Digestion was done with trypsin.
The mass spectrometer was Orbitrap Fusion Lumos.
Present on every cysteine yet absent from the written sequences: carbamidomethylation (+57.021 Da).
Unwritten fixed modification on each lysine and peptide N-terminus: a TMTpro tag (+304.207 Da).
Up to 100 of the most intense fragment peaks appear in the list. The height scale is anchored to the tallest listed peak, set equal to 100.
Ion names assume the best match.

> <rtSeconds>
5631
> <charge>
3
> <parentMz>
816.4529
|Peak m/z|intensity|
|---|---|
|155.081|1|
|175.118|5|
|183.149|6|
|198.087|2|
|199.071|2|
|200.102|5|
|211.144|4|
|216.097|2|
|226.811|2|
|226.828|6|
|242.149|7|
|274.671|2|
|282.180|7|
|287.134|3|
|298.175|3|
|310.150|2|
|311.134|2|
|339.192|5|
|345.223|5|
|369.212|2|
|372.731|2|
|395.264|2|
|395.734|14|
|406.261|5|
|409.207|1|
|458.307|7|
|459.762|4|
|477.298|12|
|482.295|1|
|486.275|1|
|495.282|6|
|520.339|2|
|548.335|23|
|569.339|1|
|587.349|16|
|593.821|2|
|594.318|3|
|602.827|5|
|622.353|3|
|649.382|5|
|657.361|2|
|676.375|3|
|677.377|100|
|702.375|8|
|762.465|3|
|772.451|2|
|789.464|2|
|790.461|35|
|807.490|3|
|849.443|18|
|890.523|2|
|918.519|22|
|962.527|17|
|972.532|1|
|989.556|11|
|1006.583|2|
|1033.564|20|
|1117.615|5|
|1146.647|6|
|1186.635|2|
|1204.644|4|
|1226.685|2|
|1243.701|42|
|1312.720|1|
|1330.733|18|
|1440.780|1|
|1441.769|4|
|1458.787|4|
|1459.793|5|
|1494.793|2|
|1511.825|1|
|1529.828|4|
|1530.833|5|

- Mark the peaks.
  175.118 = y1, 345.223 = y3, 458.307 = y4, 587.349 = y5, 702.375 = y6, 849.443 = y7, 962.527 = y8, 1033.564 = y9, 1146.647 = y10, 1243.701 = y11, 622.353 = y11 2+, 1330.733 = y12, 1458.787 = y13, 1529.828 = y14, 406.261 = b1, 477.298 = b2, 548.335 = b3, 677.377 = b4, 790.461 = b5, 918.519 = b6, 989.556 = b7, 1117.615 = b8, 1204.644 = b9, 569.339 = y5-H2O, 1226.685 = y11-NH3, 1312.720 = y12-H2O, 657.361 = y12-NH3 2+, 1440.780 = y13-H2O, 1441.769 = y13-NH3, 1511.825 = y14-H2O, 772.451 = b5-H2O, 972.532 = b7-NH3, 1186.635 = b9-H2O, 520.339 = a3, 649.382 = a4, 762.465 = a5, 890.523 = a6, 183.149 = int. PL-CO, 198.087 = int. QS-H2O, 200.102 = int. QA, 211.144 = int. PL, 216.097 = int. QS, 242.149 = int. LQ, 282.180 = int. PLA, 287.134 = int. AQS, 298.175 = int. SPL, 369.212 = int. SPLA, 395.264 = int. PLAL, 1459.793 = y13 M+1, 1530.833 = y14 M+1

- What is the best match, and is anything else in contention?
  TAAELQAQSPLALFDELGLR
Match confidence: 99%

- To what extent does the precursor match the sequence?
  Theoretical m/z 816.4537; mass error -1.0 ppm.

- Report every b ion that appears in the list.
  b1, b2, b3, b4, b5, b6, b7, b8 and b9.

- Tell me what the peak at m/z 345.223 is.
  The peak at m/z 345.223 comes from y3, that is, the last 3 residues (GLR), charge 1+.

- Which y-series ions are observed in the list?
  y1, y3, y4, y5, y6, y7, y8, y9, y10, y11, y12, y13 and y14.